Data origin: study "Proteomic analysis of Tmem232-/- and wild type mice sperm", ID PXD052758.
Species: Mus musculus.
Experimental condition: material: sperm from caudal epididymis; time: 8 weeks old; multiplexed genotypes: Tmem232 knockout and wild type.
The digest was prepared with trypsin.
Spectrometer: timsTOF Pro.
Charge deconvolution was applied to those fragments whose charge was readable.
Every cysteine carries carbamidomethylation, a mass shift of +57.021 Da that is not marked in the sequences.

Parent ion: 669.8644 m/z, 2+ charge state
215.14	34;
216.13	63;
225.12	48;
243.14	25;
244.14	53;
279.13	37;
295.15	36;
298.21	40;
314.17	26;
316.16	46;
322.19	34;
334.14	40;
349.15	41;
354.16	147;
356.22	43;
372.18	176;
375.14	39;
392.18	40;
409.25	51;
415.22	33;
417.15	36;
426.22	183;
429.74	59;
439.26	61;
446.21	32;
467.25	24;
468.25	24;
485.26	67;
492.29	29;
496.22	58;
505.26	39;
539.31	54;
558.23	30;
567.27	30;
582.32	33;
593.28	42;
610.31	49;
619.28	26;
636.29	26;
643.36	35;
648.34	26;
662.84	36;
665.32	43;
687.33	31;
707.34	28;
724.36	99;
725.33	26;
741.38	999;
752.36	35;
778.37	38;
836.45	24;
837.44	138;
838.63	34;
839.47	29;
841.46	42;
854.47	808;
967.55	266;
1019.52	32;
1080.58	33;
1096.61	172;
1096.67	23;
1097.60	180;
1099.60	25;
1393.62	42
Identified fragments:
426.22 → y3
539.31 → y4
741.38 → y6
854.47 → y7
967.55 → y8
243.14 → b2
372.18 → b3
485.26 → b4
295.15 → y2-NH3
724.36 → y6-NH3
837.44 → y7-NH3
225.12 → b2-H2O
354.16 → b3-H2O
467.25 → b4-H2O
215.14 → a2
356.22 → internal IEI
Proposed peptide: EIEILAMLNHR
Probability correct: 99%
Elemental formula: C58H99N17O17S
Cleavages seen: 6 of 10
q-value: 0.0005
Protein's organism: Mus musculus
Measured neutral mass: 1337.714 Da
Stretches of unproven order: E1-I2, A6-M7, N9-R11